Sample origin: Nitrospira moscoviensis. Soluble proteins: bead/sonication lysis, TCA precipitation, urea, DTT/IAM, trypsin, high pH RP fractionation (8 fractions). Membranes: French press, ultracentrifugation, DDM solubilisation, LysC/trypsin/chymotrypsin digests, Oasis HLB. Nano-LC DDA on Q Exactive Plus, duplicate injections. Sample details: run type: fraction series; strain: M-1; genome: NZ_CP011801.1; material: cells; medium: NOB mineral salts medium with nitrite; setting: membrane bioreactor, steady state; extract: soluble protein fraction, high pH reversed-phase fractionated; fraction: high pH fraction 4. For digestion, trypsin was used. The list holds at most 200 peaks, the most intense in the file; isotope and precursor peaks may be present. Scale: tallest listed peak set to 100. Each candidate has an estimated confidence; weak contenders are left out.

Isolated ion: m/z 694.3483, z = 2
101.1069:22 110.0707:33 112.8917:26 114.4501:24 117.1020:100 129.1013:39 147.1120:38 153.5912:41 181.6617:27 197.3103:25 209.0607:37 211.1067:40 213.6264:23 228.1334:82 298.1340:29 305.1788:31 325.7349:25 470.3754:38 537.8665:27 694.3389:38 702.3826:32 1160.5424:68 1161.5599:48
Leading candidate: VQSENGAHFLSAK, 90%
Molecular formula: C60H94N18O20
Calculated monoisotopic mass: 1386.6892 Da
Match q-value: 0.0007
Protein: DUF3047 domain-containing protein (NITMOv2_3649, A0A0K2GGH3)
Protein's organism: Nitrospira moscoviensis
Measured neutral mass: 1386.682 Da
Explained peaks:
101.1069	immonium K
110.0707	immonium H
129.1013	y1-18
147.1120	y1
211.1067	b2-17
228.1334	b2
298.1340	b3-17
305.1788	y3
702.3826	y6